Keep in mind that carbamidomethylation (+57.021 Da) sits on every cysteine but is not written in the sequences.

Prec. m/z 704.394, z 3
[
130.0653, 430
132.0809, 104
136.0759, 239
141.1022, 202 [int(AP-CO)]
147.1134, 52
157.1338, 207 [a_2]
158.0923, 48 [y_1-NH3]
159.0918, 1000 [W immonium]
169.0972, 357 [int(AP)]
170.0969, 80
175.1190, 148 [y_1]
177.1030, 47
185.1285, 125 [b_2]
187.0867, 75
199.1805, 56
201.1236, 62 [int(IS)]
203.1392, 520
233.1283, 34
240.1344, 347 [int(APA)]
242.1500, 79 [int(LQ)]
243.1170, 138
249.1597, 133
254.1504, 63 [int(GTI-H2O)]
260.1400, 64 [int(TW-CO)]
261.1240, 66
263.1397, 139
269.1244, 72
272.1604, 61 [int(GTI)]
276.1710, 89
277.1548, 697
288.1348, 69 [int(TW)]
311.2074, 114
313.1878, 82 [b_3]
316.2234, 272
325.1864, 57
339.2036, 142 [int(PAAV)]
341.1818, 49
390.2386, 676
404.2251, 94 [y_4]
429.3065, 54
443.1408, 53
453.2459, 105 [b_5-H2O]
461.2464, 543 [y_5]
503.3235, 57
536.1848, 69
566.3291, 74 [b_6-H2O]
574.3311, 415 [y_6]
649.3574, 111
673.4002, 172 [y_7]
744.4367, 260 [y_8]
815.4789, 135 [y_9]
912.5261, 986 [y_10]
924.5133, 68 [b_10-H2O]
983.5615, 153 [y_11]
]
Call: ALQGTISAVTWAPAAVLGTAGR - secure
PTMs: none; Calculated monoisotopic mass: 2110.1535 Da; Protein match: Perilipin (PLIN1, F6ZV00); Precursor neutral mass: 2110.160 Da

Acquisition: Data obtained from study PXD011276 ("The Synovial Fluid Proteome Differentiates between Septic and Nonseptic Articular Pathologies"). The origin of the sample is Equus caballus. Sample conditions: material: synovial fluid; health: healthy; collection: post mortem, abattoir; extract: ProteoMiner low-abundance protein enrichment, on-bead tryptic digest. For digestion, trypsin was used. Instrument of acquisition: Q Exactive.